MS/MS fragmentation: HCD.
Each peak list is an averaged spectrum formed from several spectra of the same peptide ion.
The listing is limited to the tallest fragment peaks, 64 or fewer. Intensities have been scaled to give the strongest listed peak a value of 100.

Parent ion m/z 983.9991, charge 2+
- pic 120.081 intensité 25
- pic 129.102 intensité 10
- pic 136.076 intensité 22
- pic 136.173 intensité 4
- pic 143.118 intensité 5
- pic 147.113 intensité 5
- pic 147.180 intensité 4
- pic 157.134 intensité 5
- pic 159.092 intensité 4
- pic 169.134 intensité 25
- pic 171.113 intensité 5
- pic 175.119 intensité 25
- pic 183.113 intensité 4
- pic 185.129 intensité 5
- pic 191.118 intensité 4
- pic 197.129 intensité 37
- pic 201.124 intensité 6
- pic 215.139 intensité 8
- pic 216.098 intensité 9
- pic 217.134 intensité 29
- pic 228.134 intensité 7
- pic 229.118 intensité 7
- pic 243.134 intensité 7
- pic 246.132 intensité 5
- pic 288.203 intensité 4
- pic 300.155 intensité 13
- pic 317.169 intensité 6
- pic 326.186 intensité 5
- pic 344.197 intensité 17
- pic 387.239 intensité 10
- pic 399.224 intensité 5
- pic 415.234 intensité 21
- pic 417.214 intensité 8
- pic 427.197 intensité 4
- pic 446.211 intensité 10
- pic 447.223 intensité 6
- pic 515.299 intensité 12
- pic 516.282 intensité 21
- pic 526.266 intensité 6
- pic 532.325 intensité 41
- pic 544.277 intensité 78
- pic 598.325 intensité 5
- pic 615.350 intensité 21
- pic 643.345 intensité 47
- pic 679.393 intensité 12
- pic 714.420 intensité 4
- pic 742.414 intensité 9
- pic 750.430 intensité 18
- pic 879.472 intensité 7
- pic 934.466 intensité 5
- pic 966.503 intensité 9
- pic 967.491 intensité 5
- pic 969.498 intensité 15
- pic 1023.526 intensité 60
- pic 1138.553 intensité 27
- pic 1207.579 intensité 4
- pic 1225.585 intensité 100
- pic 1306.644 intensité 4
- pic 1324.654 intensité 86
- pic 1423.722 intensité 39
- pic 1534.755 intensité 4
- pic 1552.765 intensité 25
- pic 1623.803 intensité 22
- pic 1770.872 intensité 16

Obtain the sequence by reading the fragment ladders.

With m/z 983.9991 and charge 2+, the precursor has a neutral mass of 1965.984 Da.

y series, reading in from the C-terminus, initial value water plus a proton (19.018):
y1 175.119: +156.101 = R
y2 288.203: +113.084 = L/I
y4 532.325: +244.122 = a mass that would fit F + P, or L/I + M
y5 679.393: +147.068 = F
y6 750.430: +71.037 = A
y7 879.472: +129.042 = E
y8 966.503: +87.031 = S
y9 1023.526: +57.023 = G
y10 1138.553: +115.027 = D
y11 1225.585: +87.032 = S
y12 1324.654: +99.069 = V
y13 1423.722: +99.068 = V
y14 1552.765: +129.043 = E
y15 1623.803: +71.038 = A
y16 1770.872: +147.069 = F
What remains between the final y ion and the whole peptide (MH+)? 196.12 = a mass that would fit P + V

b series, N-terminal end first, starting from the mass of a proton (1.007):
b2 197.129: +196.122 = a mass that would fit P + V
b3 344.197: +147.068 = F
b4 415.234: +71.037 = A
b5 544.277: +129.043 = E
b6 643.345: +99.068 = V
b7 742.414: +99.069 = V

These singly charged ions give only part of the sequence: [196.122]FAEVVSDGSEAF[244.122]LR. L is written for L/I.

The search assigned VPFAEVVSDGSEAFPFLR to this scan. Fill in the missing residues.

Gap 196.122 -> VP (196.121)
Gap 244.122 -> PF (244.121)
Its calculated mass is 1965.984 Da, and the precursor gives 1965.984.

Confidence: 99%
Fragment matches: y1 = 175.119 | y2 = 288.203 | y4 = 532.325 | y5 = 679.393 | y6 = 750.430 | y7 = 879.472 | y8 = 966.503 | y9 = 1023.526 | y10 = 1138.553 | y11 = 1225.585 | y12 = 1324.654 | y13 = 1423.722 | y14 = 1552.765 | y15 = 1623.803 | y16 = 1770.872 | y17++ = 934.466 | b2 = 197.129 | b3 = 344.197 | b4 = 415.234 | b5 = 544.277 | b6 = 643.345 | b7 = 742.414 | y4-NH3 = 515.299 | y11-H2O = 1207.579 | y12-H2O = 1306.644 | y14-H2O = 1534.755 | b3-H2O = 326.186 | b5-H2O = 526.266 | a2 = 169.134 | a4 = 387.239 | a5 = 516.282 | a6 = 615.350 | a7 = 714.420 | int EV-CO = 201.124 | int EV = 229.118 | int AEV = 300.155 | int AEVV = 399.224 | int FAEV = 447.223 | immonium F = 120.081 | y8 isotope = 967.491